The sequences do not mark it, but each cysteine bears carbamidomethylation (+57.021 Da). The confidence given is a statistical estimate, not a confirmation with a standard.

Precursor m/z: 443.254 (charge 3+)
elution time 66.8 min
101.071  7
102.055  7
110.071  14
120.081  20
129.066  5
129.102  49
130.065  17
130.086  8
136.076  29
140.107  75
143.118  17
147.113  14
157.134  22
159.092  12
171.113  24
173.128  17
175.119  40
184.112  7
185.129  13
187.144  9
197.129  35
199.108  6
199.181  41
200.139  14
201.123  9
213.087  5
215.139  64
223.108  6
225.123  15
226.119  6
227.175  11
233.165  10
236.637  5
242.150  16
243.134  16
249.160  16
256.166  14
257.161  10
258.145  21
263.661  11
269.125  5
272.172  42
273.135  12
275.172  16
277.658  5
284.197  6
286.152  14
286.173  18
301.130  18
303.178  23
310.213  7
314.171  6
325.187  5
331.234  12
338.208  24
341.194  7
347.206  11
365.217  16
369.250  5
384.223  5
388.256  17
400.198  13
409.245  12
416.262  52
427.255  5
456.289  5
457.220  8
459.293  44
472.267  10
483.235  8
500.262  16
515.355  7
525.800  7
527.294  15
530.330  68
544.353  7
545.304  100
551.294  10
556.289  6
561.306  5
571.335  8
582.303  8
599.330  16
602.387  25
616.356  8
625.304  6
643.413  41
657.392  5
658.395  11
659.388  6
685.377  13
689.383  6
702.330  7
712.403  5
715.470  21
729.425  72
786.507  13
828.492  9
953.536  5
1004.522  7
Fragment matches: 101.07 is imm Q | 102.06 is imm E | 159.09 is imm W | 175.12 is y1 | 200.14 is b2 | 286.15 is y2-NH3 | 303.18 is y2 | 365.22 is y5^2 | 400.20 is int NWV | 409.25 is int K(prop)EL-H2O | 416.26 is y3 | 427.26 is int K(prop)EL | 472.27 is a4 | 483.24 is b4-NH3 | 500.26 is b4 | 527.29 is y4-H2O | 545.30 is y4 | 571.34 is a5 | 582.30 is b5-NH3 | 599.33 is b5 | 712.40 is y5-NH3 | 729.43 is y5 | 828.49 is y6
Best match: AKNWVK(prop)ELQR (fairly high)
Theoretical neutral mass: 1326.7408 Da | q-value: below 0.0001 | Precursor neutral mass: 1326.740 Da

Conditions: Organisms in this study: Escherichia coli and Homo sapiens. The peptides result from digestion with trypsin. The measurements used Orbitrap Eclipse as the mass spectrometer and HCD for fragmentation.